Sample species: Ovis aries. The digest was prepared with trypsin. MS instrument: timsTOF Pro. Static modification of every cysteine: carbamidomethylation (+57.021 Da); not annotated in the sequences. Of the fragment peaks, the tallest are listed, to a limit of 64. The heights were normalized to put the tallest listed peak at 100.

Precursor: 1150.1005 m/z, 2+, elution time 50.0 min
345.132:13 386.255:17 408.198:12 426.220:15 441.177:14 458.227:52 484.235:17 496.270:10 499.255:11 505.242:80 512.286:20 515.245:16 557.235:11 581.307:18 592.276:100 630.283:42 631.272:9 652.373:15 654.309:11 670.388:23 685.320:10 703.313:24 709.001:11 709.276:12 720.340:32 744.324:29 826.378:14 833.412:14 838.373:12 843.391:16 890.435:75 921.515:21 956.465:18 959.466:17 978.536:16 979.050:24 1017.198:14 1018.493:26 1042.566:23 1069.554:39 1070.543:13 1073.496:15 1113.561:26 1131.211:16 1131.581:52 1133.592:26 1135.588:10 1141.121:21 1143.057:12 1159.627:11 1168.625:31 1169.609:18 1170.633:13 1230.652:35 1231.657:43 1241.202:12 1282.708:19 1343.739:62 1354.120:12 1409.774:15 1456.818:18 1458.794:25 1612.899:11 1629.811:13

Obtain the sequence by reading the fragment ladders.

The neutral mass calculated from the precursor m/z 1150.1005 and charge 2+ is 2298.186 Da.

y ladder (C-terminus first), start = water + proton (19.018):
y(n) 408.198: +389.180 = an unassigned stretch
y(n) 505.242: +97.044 = P
y(n) 592.276: +87.034 = S
y(n) 720.340: +128.064 = Q
y(n) 833.412: +113.072 = L/I
y(n) 890.435: +57.023 = G
y(n) 1018.493: +128.058 = Q
y(n) 1131.581: +113.088 = L/I
y(n) 1230.652: +99.071 = V
y(n) 1343.739: +113.087 = L/I
y(n) 1456.818: +113.079 = L/I
y(n) 1612.899: +156.081 = perhaps G + V (order unknown)
Delta mass, final y ion to intact peptide (MH+): 686.29 = an unassigned stretch

b series, read from the N-terminus, beginning at a proton (1.007):
b(n) 458.227: +457.220 = an unassigned stretch
b(n) 515.245: +57.018 = G
b(n) 630.283: +115.038 = D
b(n) 744.324: +114.041 = a mass that would fit N, or G + G
b(n) 843.391: +99.067 = V
b(n) 956.465: +113.074 = L/I
b(n) 1069.554: +113.089 = L/I
b(n) 1168.625: +99.071 = V
b(n) 1409.774: +241.149 = perhaps L/I + Q (order unknown)

Between the cleavages of b 630.283 and y 1612.899, by the precursor mass: 57.02 = G
Between the cleavages of b 744.324 and y 1612.899, by the precursor mass: 57.02 = G

The steps fix [gap 457.220]GDGGVLLVLQGLQSP[gap 389.180], where a mass stands for residues that they leave open. L is written for L/I.

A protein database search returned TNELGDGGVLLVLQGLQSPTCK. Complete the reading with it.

457.220: TNEL, 457.217 by calculation
389.180: TC[+57.0215]K, 389.173 by calculation
Whole peptide: calculated 2298.189 Da, measured 2298.186.

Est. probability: 99%
Ions assigned: [(408.198, "y(3)"), (458.227, "b(4)"), (505.242, "y(4)"), (515.245, "b(5)"), (592.276, "y(5)"), (630.283, "b(6)"), (703.313, "y(6)-NH3"), (720.340, "y(6)"), (744.324, "b(8)"), (833.412, "y(7)"), (843.391, "b(9)"), (890.435, "y(8)"), (956.465, "b(10)"), (1018.493, "y(9)"), (1042.566, "y(20)++"), (1069.554, "b(11)"), (1113.561, "y(10)-H2O"), (1131.581, "y(10)"), (1168.625, "b(12)"), (1230.652, "y(11)"), (1231.657, "y(11) isotope"), (1343.739, "y(12)"), (1409.774, "b(14)"), (1456.818, "y(13)"), (1612.899, "y(15)")]